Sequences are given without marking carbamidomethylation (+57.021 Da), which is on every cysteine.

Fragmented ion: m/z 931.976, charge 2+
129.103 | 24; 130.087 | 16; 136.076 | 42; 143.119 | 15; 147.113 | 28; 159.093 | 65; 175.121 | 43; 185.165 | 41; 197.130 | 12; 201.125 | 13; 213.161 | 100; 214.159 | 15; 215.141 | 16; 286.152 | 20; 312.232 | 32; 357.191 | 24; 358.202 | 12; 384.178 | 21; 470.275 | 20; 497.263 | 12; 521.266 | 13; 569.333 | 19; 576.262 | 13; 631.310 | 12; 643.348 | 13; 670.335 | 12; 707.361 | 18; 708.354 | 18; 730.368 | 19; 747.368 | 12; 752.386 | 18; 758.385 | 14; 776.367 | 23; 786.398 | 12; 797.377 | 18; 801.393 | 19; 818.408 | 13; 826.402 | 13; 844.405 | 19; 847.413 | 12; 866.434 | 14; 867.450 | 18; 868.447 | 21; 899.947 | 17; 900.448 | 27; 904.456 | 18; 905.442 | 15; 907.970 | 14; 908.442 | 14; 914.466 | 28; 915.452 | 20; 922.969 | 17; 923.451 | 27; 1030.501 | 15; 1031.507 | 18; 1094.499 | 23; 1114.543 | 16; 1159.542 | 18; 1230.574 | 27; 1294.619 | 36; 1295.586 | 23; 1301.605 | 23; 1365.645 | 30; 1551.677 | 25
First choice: VLVWAAEYSHWM[+15.9949]NIK
Reliability: 99%
Other possibilities: none close
Formula: C88H127N21O22S; Monoisotopic mass: 1861.9185 Da; Intensity explained: 46%; Bond coverage: 9 of 14; Source protein: UDP-glucuronosyltransferase 2B7 (UGT2B7, P16662); Taxon: Homo sapiens; Residues whose order the peaks leave open: V1-L2, A6-E7, Y8-S9, M12-I14
Fragment assignments: 129.103: y1-H2O+ | 130.087: y1-NH3+ | 136.076: Y immonium | 147.113: y1+ | 159.093: W immonium | 185.165: a2+ | 213.161: b2+ | 312.232: b3+ | 470.275: internal-LVWA | 521.266: y4+ | 707.361: y5+ | 776.367: y12++ | 844.405: y6+ | 867.450: y7-CH4SO+ | 914.466: b8-H2O+ | 922.969: precursor-H2O++ | 923.451: precursor-NH3++ | 1094.499: y8+ | 1294.619: y10+ | 1365.645: y11+ | 1551.677: y12+

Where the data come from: Biological source: Homo sapiens. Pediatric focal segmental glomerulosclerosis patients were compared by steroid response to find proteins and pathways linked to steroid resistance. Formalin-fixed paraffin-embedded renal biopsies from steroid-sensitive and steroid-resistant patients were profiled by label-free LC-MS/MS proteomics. Sample details: material: kidney biopsy, formalin-fixed paraffin-embedded; clinical group: focal segmental glomerulosclerosis (children). The sample was digested using trypsin. Precursors were fragmented using HCD; instrument: Q Exactive HF.